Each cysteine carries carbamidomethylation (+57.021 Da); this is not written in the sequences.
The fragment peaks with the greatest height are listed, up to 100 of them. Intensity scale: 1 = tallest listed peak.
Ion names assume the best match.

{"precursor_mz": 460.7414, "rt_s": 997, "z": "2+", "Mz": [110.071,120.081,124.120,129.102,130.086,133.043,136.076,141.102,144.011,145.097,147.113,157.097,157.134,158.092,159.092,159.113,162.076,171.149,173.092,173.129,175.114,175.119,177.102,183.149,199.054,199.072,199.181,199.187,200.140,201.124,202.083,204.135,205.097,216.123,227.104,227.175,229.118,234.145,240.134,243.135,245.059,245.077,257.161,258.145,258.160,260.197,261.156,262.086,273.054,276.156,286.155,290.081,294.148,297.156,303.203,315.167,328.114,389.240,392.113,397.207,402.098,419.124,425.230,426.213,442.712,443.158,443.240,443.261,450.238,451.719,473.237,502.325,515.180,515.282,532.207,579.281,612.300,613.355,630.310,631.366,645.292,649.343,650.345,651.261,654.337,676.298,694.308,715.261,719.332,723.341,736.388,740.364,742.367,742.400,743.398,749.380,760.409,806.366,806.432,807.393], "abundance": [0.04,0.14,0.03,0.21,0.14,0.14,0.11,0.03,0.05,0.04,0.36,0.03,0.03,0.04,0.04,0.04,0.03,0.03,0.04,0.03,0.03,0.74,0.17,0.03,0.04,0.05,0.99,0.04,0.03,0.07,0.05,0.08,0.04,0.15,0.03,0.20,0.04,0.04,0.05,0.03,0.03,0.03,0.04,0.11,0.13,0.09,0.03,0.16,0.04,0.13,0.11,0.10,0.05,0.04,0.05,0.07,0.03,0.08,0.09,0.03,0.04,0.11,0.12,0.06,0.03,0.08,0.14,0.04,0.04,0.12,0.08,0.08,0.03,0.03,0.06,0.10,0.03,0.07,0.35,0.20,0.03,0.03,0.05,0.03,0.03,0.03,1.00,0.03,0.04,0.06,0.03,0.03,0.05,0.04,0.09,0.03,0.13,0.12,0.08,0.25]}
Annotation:
147.113: y1
204.135: y2
303.203: y3
450.238: y4
579.281: y5
694.308: y6
807.393: y7
227.175: b2
129.102: y1-H2O
130.086: y1-NH3
515.282: y5-CH4SO
630.310: y6-CH4SO
676.298: y6-H2O
743.398: y7-CH4SO
199.181: a2
392.113: internal DEM[Oxidation]
Call: LIDEM[Oxidation]VGK, probability 99%
Modifications: oxidation on M5
Molecular formula: C39H69N9O14S
Error: -0.2 ppm
Intensity explained: 40%
Bonds covered: 7 of 7
Organism: Homo sapiens
Observed mass: 919.468 Da
Residues the ladder does not order: none
Probable second peptide in the scan: CEELLEK, charge 2, m/z 460.72; its peaks: y2 276.156, b2 290.081, y3 389.240, b3 419.124, y4 502.325, b4 532.207, y5 631.366, b5 645.292, y6 760.409

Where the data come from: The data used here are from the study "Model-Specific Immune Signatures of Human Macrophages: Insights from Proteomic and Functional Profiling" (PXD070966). The sample was prepared from Homo sapiens. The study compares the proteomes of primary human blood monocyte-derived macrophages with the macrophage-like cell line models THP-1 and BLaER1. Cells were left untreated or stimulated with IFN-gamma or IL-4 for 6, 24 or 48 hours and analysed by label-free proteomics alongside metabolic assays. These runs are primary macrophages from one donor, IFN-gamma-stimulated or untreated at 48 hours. The sample was digested using trypsin. Instrument: Orbitrap Exploris 480; fragmentation: HCD.